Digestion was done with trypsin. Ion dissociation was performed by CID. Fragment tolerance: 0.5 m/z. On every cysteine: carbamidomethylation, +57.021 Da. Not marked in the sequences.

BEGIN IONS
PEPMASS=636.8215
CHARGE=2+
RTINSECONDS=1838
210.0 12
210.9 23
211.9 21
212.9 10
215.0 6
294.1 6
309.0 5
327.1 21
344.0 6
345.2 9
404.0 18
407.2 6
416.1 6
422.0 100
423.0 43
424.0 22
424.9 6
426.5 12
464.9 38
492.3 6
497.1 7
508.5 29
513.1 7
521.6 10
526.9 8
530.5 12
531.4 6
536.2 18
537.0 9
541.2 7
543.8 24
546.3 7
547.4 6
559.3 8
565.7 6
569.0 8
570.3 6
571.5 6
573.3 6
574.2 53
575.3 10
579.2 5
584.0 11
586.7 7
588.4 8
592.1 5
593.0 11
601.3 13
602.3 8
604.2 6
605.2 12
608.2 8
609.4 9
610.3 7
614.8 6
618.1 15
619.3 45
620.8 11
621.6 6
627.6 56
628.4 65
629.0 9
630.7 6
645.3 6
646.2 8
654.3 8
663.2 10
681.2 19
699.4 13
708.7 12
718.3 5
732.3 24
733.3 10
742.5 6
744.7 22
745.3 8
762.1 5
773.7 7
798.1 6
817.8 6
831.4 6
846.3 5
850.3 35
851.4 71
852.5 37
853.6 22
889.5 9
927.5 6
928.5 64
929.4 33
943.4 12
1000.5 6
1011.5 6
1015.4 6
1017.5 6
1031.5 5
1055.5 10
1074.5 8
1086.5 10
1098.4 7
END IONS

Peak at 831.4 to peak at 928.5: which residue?
gap=97.1; residue=proline (P); residue mass=97.1

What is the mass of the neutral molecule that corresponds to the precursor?
The neutral mass is 1271.628 Da, from (m/z − 1.00728) × 2.

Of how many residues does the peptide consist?
Residue count: 13.

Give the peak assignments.
| m/z | ion |
|---|---|
| 327.1 | b4-H2O |
| 345.2 | b4 |
| 464.9 | y9 2+ |
| 508.5 | y10 2+ |
| 541.2 | b6 |
| 543.8 | y11 2+ |
| 574.2 | y5 |
| 575.3 | y5 13C |
| 627.6 | p-H2O 2+ |
| 645.3 | y6 |
| 699.4 | b8 |
| 732.3 | y7 |
| 733.3 | y7 13C |
| 831.4 | y8 |
| 928.5 | y9 |
| 929.4 | y9 13C |
| 1015.4 | y10 |
| 1086.5 | y11 |
| 1098.4 | b12 |

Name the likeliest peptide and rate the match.
SVASPVSAPACAR [secure]

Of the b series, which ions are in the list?
b4, b6, b8 and b12.

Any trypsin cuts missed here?
No missed cleavages.

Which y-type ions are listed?
y5, y6, y7, y8, y9, y10 and y11.